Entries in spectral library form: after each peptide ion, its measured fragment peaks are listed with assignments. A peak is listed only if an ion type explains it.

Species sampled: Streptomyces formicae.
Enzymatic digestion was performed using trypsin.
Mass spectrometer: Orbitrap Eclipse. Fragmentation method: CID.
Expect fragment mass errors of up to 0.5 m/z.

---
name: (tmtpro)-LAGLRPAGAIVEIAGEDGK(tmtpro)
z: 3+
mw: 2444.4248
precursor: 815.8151
MZ: [418.3, 451.3, 497.3, 508.4, 509.3, 612.9, 623.4, 624.3, 662.3, 726.9, 752.4, 783.5, 791.5, 809.4, 848.0, 880.5, 881.4, 912.0, 969.5, 979.5, 993.7, 994.5, 998.0, 1014.5, 1122.6, 1123.7, 1221.7, 1224.8, 1323.9, 1324.8, 1452.8]
int: [7, 27, 6, 71, 7, 15, 36, 5, 18, 97, 17, 100, 9, 17, 18, 45, 13, 40, 66, 10, 24, 6, 24, 11, 6, 5, 7, 5, 7, 5, 10]
assignment: ["b1", "y1", "y7(2+)", "y2", "y2 iso1", "b10(2+)", "y3", "y3 iso1", "b11(2+)", "b12(2+)", "y4", "b13(2+)", "y5-H2O", "y5", "b15(2+)", "y6", "y6 iso1", "b16(2+)", "b17(2+)", "y17(2+)", "y7", "y7 iso1", "b18(2+)", "y18(2+)", "y8", "y8 iso1", "y9", "b10", "b11", "b11 iso1", "b12"]
P(correct): 0.99